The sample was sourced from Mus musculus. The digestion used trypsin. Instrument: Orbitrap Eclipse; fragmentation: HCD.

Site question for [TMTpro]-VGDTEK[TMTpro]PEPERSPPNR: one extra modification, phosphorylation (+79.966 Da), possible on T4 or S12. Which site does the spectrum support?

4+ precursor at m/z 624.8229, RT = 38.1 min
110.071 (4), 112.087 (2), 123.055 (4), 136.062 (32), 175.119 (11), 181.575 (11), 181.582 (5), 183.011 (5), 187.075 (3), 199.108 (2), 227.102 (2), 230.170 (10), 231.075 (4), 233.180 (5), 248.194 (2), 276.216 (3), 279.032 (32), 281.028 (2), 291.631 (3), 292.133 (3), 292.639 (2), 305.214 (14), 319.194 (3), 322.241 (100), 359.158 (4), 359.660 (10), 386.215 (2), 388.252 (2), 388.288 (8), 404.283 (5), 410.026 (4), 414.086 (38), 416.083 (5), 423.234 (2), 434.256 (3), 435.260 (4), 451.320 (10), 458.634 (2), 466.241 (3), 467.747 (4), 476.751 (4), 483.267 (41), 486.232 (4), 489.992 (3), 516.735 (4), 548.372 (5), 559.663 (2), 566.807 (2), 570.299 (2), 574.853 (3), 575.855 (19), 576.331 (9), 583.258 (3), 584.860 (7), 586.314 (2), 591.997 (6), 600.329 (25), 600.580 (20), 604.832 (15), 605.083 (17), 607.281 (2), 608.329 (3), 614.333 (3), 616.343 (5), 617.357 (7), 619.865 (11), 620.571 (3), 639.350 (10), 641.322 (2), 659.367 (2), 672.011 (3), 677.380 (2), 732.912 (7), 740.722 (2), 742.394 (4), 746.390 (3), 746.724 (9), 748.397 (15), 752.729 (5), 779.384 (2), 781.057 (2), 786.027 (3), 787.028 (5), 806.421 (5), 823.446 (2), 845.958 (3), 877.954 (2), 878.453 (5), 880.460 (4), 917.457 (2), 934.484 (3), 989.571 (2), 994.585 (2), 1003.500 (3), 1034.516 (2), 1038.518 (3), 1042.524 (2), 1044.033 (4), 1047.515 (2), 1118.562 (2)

For b11^3+ at 616.343, b6^2+ at 619.865 and b8^2+ at 732.912, S12 gives a match and placement on T4 gives none. The residue carrying it is S12: [TMTpro]-VGDTEK[TMTpro]PEPERS[Phospho]PPNR.

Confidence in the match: near certain
Fragment annotation: 175.119 = y1, 386.215 = y3, 483.267 = y4, 516.735 = y8^2+, 404.283 = b1, 576.331 = b3, 677.380 = b4, 806.421 = b5, 619.865 = b6^2+, 732.912 = b8^2+, 845.958 = b10^2+, 616.343 = b11^3+, 672.011 = b12^3+, 466.241 = y4-NH3, 934.484 = y8-H3PO4, 467.747 = y8-H3PO4^2+, 659.367 = b4-H2O, 1047.515 = b13-NH3^2+, 600.329 = p-H3PO4^4+, 620.571 = p-NH3^4+, 112.087 = Imm-R-NH3, 305.214 = whole tag, 600.580 = p-H3PO4^4+ iso1